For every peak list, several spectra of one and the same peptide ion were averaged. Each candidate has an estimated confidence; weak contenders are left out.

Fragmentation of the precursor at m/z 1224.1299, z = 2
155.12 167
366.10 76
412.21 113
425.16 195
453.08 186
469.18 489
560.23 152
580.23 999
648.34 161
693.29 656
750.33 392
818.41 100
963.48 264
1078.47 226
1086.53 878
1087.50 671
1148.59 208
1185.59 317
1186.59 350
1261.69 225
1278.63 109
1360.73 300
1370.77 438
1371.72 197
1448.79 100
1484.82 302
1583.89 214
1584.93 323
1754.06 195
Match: GGEAHQLGLVDALVSPN(+0.98)DLVNTAR
Confidence: 0.80
Alternatives: GGEAHQLGLVDALVSPNDLVN(+0.98)TAR (0.05)
The peaks do not settle the modification site.
Assignments (best match):
mz,ion
560.23,y5
1186.59,y11
1370.77,y13
1584.93,y15
580.23,b6
693.29,b7
750.33,b8
1148.59,b12
1261.69,b13
1360.73,b14
1371.72,y13 M+1

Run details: The specimen is from Zea mays. How were the ions fragmented? By HCD. Fragments were measured at unit resolution, so match them within 0.5 m/z.